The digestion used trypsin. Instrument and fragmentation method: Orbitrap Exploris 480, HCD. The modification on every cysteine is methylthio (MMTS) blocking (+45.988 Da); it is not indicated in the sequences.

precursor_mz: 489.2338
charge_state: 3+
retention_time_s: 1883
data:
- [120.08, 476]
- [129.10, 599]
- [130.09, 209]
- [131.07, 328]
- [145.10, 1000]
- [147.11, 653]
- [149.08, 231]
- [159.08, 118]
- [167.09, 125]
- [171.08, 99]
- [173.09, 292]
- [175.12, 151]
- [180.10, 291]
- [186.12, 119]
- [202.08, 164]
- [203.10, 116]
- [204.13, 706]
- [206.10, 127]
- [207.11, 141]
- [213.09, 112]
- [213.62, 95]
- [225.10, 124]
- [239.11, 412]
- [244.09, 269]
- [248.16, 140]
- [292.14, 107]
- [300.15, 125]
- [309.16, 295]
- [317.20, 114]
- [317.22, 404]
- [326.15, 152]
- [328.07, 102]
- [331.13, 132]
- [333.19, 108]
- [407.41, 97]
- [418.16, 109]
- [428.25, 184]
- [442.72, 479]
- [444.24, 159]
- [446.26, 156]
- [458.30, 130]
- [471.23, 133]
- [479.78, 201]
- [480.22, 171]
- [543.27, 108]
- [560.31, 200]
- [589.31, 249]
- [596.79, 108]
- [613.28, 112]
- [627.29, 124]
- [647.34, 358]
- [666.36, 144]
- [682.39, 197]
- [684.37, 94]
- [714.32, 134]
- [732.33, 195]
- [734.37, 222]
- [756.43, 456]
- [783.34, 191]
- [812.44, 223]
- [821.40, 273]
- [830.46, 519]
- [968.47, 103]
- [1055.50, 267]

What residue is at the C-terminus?
Residue: lysine (K).

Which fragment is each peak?
y1 (147.11), y2 (204.13), y3 (317.22), y4 (446.26), y6 (647.34), y7 (734.37), y8 (821.40), y9 (968.47), y10 (1055.50), y11^2 (596.79), b2 (173.09), b4^2 (206.10), b7 (732.33), y1-18 (129.10), y1-17 (130.09), y2-18 (186.12), y4-18 (428.25), y5-17 (543.27), b5-18 (480.22), b6-18 (627.29), b7-18 (714.32), a2 (145.10), internal-SN (202.08), internal-HS (225.10), internal-TH (239.11), internal-NE (244.09), internal-THS (326.15), internal-SNE (331.13), internal-SSNE (418.16), imm. F (120.08)

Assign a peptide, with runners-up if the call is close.
TATHSFSSSNELGK, probability 99%

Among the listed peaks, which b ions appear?
b2, b4 and b7.